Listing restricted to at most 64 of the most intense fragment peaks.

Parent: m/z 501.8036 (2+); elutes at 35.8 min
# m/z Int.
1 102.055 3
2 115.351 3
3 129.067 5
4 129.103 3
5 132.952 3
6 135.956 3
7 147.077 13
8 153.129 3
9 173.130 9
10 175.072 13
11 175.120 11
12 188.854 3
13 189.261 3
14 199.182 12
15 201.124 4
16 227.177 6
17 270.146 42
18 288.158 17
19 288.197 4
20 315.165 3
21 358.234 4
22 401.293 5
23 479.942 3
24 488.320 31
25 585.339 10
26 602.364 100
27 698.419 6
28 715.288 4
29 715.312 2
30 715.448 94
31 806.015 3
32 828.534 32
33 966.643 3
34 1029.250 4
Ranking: {"SSLLNSLLR": 0.99}
Mods: none
Calculated monoisotopic mass: 1001.5869 Da
Precursor mass error: +5.7 ppm
Intensity explained: 89%
Cleavages seen: 6 of 8
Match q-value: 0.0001
Peak identities:
147.077: a2
173.130: int. SL-CO
175.072: b2
175.120: y1
199.182: int. LL-CO
201.124: int. SL
227.177: int. LL
270.146: b3-H2O
288.158: b3
315.165: int. LNS
358.234: y6²⁺
401.293: y3
488.320: y4
585.339: y5-NH3
602.364: y5
698.419: y6-NH3
715.448: y6
828.534: y7

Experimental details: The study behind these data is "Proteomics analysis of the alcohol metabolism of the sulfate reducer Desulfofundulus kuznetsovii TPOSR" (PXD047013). The sample was prepared from Desulfofundulus sp. TPOSR. Experimental condition: strain: TPOSR (DSM 110707); genome: GCF_011393055.1; material: cells; treatment: lactate (20 mM) as electron donor; time: mid-exponential phase. Proteins were digested with trypsin. Instrument used: Orbitrap Exploris 480. Fragmentation used: HCD.